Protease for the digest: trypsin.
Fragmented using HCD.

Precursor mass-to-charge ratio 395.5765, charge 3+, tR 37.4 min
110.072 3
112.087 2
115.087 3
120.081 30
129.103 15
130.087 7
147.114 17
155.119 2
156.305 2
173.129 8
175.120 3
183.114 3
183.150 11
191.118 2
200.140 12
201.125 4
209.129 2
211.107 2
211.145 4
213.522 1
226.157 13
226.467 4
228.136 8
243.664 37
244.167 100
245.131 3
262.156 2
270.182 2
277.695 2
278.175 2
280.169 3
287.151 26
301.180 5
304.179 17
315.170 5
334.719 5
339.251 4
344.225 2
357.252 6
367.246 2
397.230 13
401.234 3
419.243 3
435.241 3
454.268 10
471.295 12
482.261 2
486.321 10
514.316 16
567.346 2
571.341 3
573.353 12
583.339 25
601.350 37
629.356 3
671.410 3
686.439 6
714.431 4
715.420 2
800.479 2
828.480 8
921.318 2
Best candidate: FRPLSLNIPK (prob. 0.99)
Modifications: none; Chemical formula: C56H93N15O13; Monoisotopic mass: 1183.7077 Da; Cleavages seen: 8 of 9; Measured neutral mass: 1183.708 Da; Order taken from the database: F1-R2
Fragment matches: 244.167 = y(2); 601.350 = b(5); 120.081 = imm(F); 287.151 = b(2)-17; 583.339 = b(5)-18; 147.114 = y(1); 304.179 = b(2); 514.316 = b(4); 129.103 = y(1)-18; 226.157 = y(2)-18; 200.140 = internal-LN-28; 573.353 = a(5); 471.295 = y(4); 183.150 = internal-PL-28; 454.268 = y(4)-17; 486.321 = a(4); 228.136 = internal-LN; 828.480 = b(7); 173.129 = internal-LS-28; 130.087 = y(1)-17; 357.252 = y(3); 686.439 = a(6); 301.180 = b(5)(2+); 315.170 = internal-SLN; 201.125 = internal-LS; 714.431 = b(6); 211.145 = internal-PL; 183.114 = internal-LS-18; 671.410 = y(6); 401.234 = b(3); 112.087 = imm(R-17); 367.246 = internal-RPL; 800.479 = a(7)